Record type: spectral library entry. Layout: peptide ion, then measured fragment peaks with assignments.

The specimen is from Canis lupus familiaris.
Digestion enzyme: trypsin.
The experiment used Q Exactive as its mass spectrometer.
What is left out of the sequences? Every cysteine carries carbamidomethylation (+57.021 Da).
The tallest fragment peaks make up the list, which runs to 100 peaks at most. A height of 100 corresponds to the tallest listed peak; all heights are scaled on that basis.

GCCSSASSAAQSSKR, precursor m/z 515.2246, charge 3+
133.043 57 immonium C(cam)
175.119 26 y1
190.065 29 a2
201.033 49
218.060 100 b2
287.081 38
317.093 34
388.131 35
461.241 36 y9++
477.282 51 y4
496.762 38 y10++
663.812 96 y13++
676.379 36 y6
747.415 45 y7
834.438 40 y8
921.471 57 y9
Probability: 99%